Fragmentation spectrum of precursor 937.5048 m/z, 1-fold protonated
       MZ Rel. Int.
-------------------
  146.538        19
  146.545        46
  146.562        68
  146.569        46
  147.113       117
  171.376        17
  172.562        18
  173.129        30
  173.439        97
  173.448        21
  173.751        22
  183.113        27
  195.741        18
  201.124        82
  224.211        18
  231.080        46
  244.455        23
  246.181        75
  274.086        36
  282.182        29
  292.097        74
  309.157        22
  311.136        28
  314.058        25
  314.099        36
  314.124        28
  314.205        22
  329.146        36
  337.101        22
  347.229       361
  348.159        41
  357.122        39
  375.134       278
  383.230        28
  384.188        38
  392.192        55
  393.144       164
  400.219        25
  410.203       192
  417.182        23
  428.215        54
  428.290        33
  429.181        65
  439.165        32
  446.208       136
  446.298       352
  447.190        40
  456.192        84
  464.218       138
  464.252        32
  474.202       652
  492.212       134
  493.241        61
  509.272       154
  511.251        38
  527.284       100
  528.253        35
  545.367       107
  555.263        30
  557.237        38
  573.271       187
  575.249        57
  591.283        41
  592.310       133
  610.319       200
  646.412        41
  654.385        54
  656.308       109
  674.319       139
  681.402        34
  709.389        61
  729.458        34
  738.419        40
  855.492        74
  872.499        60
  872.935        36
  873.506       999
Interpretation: GSM(ox)TVVTVK [firm]
Molecular formula: C39H72N10O14S
Share of listed intensity explained: 59%
Protein: NIPA-like protein 3 (NIPAL3, Q6P499)
Location: 213-221
Order not fixed by the main ion series: G1-M3
Peak identities: 147.113 y_1, 246.181 y_2, 292.097 b_3, 329.146 b_4-CH4SO, 347.229 y_3, 348.159 int. M(ox)TV, 375.134 b_4-H2O, 393.144 b_4, 428.215 b_5-CH4SO, 428.290 y_4-H2O, 446.298 y_4, 464.218 a_5, 474.202 b_5-H2O, 492.212 b_5, 527.284 b_6-CH4SO, 545.367 y_5, 573.271 b_6-H2O, 591.283 b_6, 646.412 y_6, 674.319 b_7-H2O, 873.506 p-CH4SO

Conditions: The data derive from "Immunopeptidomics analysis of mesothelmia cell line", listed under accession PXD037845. The sample was taken from Homo sapiens. The workflow contained no protease digestion step. Analysis was carried out on Orbitrap Fusion.